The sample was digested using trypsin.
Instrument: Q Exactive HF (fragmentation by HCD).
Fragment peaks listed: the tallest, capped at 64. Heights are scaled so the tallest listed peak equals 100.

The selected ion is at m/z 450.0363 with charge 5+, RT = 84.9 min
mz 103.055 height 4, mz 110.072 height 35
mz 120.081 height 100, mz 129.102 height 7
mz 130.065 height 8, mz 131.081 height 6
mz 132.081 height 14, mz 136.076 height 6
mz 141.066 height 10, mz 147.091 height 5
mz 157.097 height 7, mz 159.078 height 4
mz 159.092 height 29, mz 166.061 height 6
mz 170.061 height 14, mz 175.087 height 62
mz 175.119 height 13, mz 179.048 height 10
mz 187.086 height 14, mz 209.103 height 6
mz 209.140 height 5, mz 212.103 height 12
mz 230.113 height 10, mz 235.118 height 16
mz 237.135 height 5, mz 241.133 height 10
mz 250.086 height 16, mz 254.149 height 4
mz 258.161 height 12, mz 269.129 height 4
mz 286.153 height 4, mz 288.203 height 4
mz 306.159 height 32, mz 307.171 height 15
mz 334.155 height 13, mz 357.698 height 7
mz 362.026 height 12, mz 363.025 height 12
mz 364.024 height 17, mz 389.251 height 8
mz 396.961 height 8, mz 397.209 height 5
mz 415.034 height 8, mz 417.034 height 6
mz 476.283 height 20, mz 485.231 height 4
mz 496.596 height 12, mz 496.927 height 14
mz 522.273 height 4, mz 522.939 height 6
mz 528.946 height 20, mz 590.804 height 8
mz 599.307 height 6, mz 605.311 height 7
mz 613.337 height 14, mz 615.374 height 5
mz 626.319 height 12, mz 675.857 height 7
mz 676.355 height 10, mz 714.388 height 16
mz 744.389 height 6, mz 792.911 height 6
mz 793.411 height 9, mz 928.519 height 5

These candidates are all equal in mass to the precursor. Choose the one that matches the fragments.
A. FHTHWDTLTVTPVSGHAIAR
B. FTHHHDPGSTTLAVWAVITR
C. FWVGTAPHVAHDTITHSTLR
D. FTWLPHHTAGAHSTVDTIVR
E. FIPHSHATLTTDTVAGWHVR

Answer: C, FWVGTAPHVAHDTITHSTLR. Matched b and y ions by option: 2 for A, 3 for B, 19 for C, 1 for D and 1 for E.

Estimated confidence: confident, 99%
Fragment annotation: [(175.119, "y1"), (288.203, "y2"), (389.251, "y3"), (476.283, "y4"), (613.337, "y5"), (307.171, "y5^2"), (714.388, "y6"), (357.698, "y6^2"), (928.519, "y8"), (522.273, "y9^2"), (590.804, "y10^2"), (626.319, "y11^2"), (675.857, "y12^2"), (744.389, "y13^2"), (496.596, "y13^3"), (792.911, "y14^2"), (528.946, "y14^3"), (605.311, "y17^3"), (334.155, "b2"), (306.159, "a2"), (129.102, "VG-28 internal"), (131.081, "GT-28 internal"), (141.066, "GT-18 internal"), (157.097, "VG internal"), (159.078, "GT internal"), (209.103, "AH internal"), (209.140, "HV-28 internal"), (212.103, "GTA-18 internal"), (230.113, "GTA internal"), (235.118, "PH internal"), (237.135, "HV internal"), (258.161, "WV-28 internal"), (286.153, "WV internal"), (110.072, "imm. H"), (120.081, "imm. F"), (159.092, "imm. W"), (496.927, "y13^3 M+1"), (676.355, "y12^2 M+1"), (793.411, "y14^2 M+1")]